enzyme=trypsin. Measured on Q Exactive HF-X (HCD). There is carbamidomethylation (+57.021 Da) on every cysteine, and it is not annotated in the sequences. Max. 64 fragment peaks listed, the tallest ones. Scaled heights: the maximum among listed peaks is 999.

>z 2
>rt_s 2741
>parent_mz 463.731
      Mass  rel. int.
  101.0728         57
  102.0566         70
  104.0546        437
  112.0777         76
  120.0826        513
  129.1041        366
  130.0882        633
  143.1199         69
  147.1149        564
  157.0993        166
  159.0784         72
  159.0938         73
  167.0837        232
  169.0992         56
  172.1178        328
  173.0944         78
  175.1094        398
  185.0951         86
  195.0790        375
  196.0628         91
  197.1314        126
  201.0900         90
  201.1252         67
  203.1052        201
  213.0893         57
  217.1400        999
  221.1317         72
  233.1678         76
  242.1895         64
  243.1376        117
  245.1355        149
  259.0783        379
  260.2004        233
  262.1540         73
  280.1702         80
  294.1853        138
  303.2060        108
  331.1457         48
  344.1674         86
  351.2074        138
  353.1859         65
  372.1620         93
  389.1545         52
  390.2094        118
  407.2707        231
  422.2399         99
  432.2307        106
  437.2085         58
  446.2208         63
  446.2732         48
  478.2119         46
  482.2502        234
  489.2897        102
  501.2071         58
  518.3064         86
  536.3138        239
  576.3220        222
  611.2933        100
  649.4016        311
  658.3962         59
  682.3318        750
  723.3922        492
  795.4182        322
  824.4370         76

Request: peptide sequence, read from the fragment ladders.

The uncharged mass of the precursor at m/z 463.731 (2+) is 925.447 Da.

y series, read from the C-terminus, beginning at water plus a proton (19.018):
y1 147.1149: +128.0971 = K
y2 294.1853: +147.0704 = F
y3 351.2074: +57.0221 = G
y4 482.2502: +131.0428 = M
y5 611.2933: +129.0431 = E
y6 682.3318: +71.0385 = A
y7 795.4182: +113.0864 = L/I
From: last y ion; to: whole peptide (MH+); difference: 131.04 = M

The match is MLAEMGFK (calculated mass 925.440 Da). Telling L from I takes more than these masses.

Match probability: 0.90
Interpreted peaks: immonium E at 102.0566, immonium M at 104.0546, immonium F at 120.0826, y1-H2O at 129.1041, y1-NH3 at 130.0882, y1 at 147.1149, int. AE-CO at 173.0944, int. AE at 201.0900, a2 at 217.1400, b2 at 245.1355, y2 at 294.1853, y3 at 351.2074, int. AEMG at 389.1545, y4 at 482.2502, y5 at 611.2933, y6 at 682.3318, y7 at 795.4182